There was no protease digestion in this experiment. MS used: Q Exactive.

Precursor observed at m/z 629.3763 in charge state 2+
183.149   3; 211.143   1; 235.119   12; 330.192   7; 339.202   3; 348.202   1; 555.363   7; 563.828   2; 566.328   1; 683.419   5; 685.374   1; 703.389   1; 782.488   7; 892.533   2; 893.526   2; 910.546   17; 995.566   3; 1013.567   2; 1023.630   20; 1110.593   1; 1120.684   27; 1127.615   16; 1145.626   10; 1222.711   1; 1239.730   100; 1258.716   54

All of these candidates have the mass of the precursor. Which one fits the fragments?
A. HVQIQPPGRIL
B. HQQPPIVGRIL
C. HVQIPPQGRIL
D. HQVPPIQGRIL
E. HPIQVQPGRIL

E

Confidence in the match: firm, 99%
Annotation:
- y5, 555.363
- y6, 683.419
- y7, 782.488
- y8, 910.546
- y9, 1023.630
- y10, 1120.684
- b2, 235.119
- b3, 348.202
- b6, 703.389
- b9, 1013.567
- b10(2+), 563.828
- y8-NH3, 893.526
- b3-H2O, 330.192
- b6-H2O, 685.374
- int PIQ, 339.202
- int PIQVQ, 566.328